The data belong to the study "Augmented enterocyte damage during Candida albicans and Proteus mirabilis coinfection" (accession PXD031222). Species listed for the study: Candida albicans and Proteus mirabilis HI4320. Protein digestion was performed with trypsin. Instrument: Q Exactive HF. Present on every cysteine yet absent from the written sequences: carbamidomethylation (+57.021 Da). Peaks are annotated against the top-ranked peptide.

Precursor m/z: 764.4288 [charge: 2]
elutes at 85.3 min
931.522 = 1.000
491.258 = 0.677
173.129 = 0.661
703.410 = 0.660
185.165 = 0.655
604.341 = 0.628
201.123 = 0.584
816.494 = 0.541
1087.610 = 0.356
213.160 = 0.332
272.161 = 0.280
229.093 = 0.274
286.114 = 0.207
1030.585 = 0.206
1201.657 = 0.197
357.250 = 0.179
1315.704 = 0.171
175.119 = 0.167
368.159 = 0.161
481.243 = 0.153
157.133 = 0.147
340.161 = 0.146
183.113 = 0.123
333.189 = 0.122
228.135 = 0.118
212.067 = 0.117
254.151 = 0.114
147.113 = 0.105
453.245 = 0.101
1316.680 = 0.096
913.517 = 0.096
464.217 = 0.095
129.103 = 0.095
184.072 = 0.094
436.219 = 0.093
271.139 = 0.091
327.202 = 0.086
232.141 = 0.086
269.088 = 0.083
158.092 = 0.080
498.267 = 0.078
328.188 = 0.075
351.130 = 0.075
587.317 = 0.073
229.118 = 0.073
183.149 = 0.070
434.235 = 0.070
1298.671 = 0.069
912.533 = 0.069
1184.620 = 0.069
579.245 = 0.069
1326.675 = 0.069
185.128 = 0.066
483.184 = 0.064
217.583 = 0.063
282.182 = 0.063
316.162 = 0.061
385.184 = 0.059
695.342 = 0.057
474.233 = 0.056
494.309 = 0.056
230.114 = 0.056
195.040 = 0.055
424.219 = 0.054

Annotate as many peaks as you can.
175.119 y1
232.141 y2
333.189 y3
434.235 y4
491.258 y5
604.341 y6
703.410 y7
816.494 y8
931.522 y9
1030.585 y10
1087.610 y11
1201.657 y12
1315.704 y13
213.160 b2
327.202 b3
498.267 b5
158.092 y1-17
316.162 y3-17
474.233 y5-17
587.317 y6-17
913.517 y9-18
1184.620 y12-17
1298.671 y13-17
424.219 b4-17
481.243 b5-17
695.342 b7-17
185.165 a2
201.123 int. DI-28
228.135 int. LN
229.093 int. NN
229.118 int. DI
254.151 int. IGT-18
271.139 int. NGV
272.161 int. IGT
286.114 int. NNG
328.188 int. VDI
385.184 int. NNGV

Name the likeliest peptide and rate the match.
VLNNGVDIVIGTTGR
ID confidence: 0.99